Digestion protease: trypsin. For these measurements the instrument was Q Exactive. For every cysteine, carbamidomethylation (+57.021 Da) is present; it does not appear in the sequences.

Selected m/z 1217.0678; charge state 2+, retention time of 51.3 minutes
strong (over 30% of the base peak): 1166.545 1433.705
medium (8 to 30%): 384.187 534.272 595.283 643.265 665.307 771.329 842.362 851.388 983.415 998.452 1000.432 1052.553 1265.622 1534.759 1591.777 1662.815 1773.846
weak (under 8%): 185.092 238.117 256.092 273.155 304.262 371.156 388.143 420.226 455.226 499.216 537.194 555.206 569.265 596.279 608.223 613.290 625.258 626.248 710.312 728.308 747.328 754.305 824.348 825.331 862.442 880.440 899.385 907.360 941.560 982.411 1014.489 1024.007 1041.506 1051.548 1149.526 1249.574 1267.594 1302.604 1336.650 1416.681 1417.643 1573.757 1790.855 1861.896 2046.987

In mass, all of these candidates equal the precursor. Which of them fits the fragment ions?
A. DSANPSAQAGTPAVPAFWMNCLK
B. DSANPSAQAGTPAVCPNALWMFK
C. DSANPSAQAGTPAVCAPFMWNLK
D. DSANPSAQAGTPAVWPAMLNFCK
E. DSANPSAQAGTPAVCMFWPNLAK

Candidate A. Compare the matched b and y ions: 21 for A, 16 for B, 16 for C, 16 for D and 16 for E.

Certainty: 0.99
Identified fragments:
m/z 420.226: y3
m/z 534.272: y4
m/z 665.307: y5
m/z 851.388: y6
m/z 998.452: y7
m/z 1166.545: y9
m/z 1265.622: y10
m/z 1336.650: y11
m/z 1433.705: y12
m/z 1534.759: y13
m/z 1591.777: y14
m/z 1662.815: y15
m/z 1790.855: y16
m/z 1861.896: y17
m/z 388.143: b4
m/z 643.265: b7
m/z 771.329: b8
m/z 842.362: b9
m/z 899.385: b10
m/z 1000.432: b11
m/z 1267.594: b14
m/z 1149.526: y9-NH3
m/z 1416.681: y12-NH3
m/z 1573.757: y14-H2O
m/z 1773.846: y16-NH3
m/z 1014.489: y19-H2O^2
m/z 256.092: b3-H2O
m/z 555.206: b6-NH3
m/z 625.258: b7-H2O
m/z 626.248: b7-NH3
m/z 754.305: b8-NH3
m/z 824.348: b9-H2O
m/z 825.331: b9-NH3
m/z 982.411: b11-H2O
m/z 983.415: b11-NH3
m/z 1249.574: b14-H2O
m/z 1417.643: b16-H2O
m/z 185.092: internal-PS
m/z 384.187: internal-PSAQ
m/z 455.226: internal-PSAQA
m/z 747.328: internal-PAFWMN